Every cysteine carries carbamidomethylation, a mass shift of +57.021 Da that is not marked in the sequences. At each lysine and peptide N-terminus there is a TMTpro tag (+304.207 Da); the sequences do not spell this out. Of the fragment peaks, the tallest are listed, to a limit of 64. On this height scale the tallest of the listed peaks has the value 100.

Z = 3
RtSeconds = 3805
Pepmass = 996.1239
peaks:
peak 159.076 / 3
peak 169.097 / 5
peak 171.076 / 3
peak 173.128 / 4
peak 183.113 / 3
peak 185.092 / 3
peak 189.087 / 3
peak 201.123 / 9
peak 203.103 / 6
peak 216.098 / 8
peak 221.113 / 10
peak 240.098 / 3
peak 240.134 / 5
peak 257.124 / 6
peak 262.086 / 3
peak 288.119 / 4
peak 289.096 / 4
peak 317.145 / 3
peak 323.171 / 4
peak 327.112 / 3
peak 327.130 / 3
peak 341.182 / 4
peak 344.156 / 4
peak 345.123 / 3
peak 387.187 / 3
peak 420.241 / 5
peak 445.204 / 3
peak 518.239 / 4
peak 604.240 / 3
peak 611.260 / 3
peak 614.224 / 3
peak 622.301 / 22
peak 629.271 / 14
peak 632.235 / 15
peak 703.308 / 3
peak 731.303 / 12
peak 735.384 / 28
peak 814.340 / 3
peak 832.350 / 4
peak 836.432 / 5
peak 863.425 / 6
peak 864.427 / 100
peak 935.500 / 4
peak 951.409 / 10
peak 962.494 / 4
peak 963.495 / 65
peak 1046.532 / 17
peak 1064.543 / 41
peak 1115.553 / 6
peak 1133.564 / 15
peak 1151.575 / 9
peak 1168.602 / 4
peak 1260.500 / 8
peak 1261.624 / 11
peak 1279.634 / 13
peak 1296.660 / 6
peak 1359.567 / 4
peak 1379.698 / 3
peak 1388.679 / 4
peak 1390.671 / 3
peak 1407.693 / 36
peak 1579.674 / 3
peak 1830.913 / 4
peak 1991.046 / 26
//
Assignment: DSDLEVTSQQPAATCQPSCTGEVTT
Estimated confidence: strong, 90%
Calculated monoisotopic mass: 2985.3504 Da
Species: Rattus norvegicus
Order not fixed by the main ion series: S2-D3, P11-Q16, P17-V23
Ions assigned: 159.076 -> int. TG | 169.097 -> int. PA | 171.076 -> int. TS-18 | 173.128 -> int. VT-28 | 183.113 -> int. VT-18 | 185.092 -> int. PS | 189.087 -> int. TS | 201.123 -> int. VT | 203.103 -> y2-18 | 216.098 -> int. SQ | 221.113 -> y2 | 240.134 -> int. PAA | 257.124 -> int. QQ | 262.086 -> int. TC | 288.119 -> int. TGE | 289.096 -> int. CQ | 317.145 -> int. TSQ | 327.112 -> int. PSC-18 | 341.182 -> int. PAAT | 344.156 -> int. SQQ | 345.123 -> int. PSC | 387.187 -> int. TGEV | 420.241 -> b1 | 445.204 -> int. TSQQ | 622.301 -> b3 | 629.271 -> int. PAATCQ | 632.235 -> int. PSCTGE | 735.384 -> b4 | 836.432 -> a5 | 864.427 -> b5 | 935.500 -> a6 | 951.409 -> y9 | 963.495 -> b6 | 1046.532 -> b7-18 | 1064.543 -> b7 | 1133.564 -> b8-18 | 1151.575 -> b8 | 1261.624 -> b9-18 | 1279.634 -> b9 | 1379.698 -> a10 | 1390.671 -> b10-17 | 1407.693 -> b10 | 1579.674 -> y15

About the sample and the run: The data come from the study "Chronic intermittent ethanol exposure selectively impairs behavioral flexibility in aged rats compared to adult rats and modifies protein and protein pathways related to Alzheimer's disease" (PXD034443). The sample material stems from Rattus norvegicus. Sample details: material: hippocampus; time: aged (70 weeks old at start); tmt mix: ethanol gavage and water gavage rats; fraction: 2. The proteins were cleaved with trypsin. The instrument in this experiment was Q Exactive HF.